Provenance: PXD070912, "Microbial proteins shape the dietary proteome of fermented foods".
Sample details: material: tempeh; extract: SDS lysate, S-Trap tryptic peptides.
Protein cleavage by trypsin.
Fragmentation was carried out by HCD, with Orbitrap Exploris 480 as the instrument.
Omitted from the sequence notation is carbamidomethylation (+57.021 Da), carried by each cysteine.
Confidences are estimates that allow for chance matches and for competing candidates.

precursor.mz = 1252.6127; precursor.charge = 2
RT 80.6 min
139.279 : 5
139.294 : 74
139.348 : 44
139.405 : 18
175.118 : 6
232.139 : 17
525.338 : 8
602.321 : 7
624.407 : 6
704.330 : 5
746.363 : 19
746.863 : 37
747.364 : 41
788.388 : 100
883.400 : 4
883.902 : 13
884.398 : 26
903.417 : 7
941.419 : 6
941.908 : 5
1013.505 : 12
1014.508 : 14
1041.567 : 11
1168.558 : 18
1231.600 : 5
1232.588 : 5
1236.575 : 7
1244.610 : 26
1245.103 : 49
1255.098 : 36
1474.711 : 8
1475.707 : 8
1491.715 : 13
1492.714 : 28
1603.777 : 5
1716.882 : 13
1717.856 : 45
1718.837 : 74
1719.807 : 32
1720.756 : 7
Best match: ALIQVVNCN(+0.98)GERVFDGELQEGR
Confidence in the match: toss-up, 40%
Could also be: none close
Neutral mass: 2503.211 Da
Fragment ions:
139.279 : 5 ?
139.294 : 74 ?
139.348 : 44 ?
139.405 : 18 ?
175.118 : 6 y1
232.139 : 17 y2
525.338 : 8 b5
602.321 : 7 y5
624.407 : 6 b6
704.330 : 5 ?
746.363 : 19 y13++
746.863 : 37 ?
747.364 : 41 ?
788.388 : 100 y7
883.400 : 4 ?
883.902 : 13 ?
884.398 : 26 ?
903.417 : 7 y8
941.419 : 6 ?
941.908 : 5 ?
1013.505 : 12 b9
1014.508 : 14 b9 iso1
1041.567 : 11 ?
1168.558 : 18 ?
1231.600 : 5 ?
1232.588 : 5 ?
1236.575 : 7 ?
1244.610 : 26 ?
1245.103 : 49 ?
1255.098 : 36 ?
1474.711 : 8 ?
1475.707 : 8 ?
1491.715 : 13 y13
1492.714 : 28 ?
1603.777 : 5 ?
1716.882 : 13 ?
1717.856 : 45 ?
1718.837 : 74 ?
1719.807 : 32 ?
1720.756 : 7 ?